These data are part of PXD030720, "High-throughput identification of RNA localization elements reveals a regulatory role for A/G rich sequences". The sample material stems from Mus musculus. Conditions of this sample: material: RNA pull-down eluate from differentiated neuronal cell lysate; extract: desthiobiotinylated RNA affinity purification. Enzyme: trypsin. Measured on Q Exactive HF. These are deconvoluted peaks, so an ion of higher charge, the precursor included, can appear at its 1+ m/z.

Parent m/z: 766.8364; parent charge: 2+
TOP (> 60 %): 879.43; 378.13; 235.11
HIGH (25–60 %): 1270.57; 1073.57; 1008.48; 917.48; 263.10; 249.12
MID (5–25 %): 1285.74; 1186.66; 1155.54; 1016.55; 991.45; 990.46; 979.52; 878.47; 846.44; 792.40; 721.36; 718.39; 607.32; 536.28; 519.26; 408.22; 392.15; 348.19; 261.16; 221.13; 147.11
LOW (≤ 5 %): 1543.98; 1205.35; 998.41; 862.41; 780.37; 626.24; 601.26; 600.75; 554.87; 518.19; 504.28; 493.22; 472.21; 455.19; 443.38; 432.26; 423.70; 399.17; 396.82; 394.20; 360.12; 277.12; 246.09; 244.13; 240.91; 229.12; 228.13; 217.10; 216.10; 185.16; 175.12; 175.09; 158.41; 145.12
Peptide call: DFDFESANAQFNK
Confidence in the match: secure
Formula: C68H93N17O24; Calculated mass: 1531.6579 Da; Error: +0.2 ppm; Matched intensity: 68%; Bonds covered: 11 of 12; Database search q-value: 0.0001; Source protein: Protein LSM14 homolog A (Lsm14a, Q8K2F8); Residues: 294-306; Species: Mus musculus; Observed mass: 1531.658 Da; Residues the ladder does not order: D1-F2
Fragment ions:
147.11 → y1
261.16 → y2
408.22 → y3
536.28 → y4
607.32 → y5
721.36 → y6
792.40 → y7
879.43 → y8
1008.48 → y9
1155.54 → y10
1270.57 → y11
263.10 → b2
378.13 → b3
244.13 → y2-NH3
519.26 → y4-NH3
862.41 → y8-NH3
990.46 → y9-H2O
991.45 → y9-NH3
360.12 → b3-H2O
235.11 → a2
249.12 → FE-CO internal
277.12 → FE internal
392.15 → DFE internal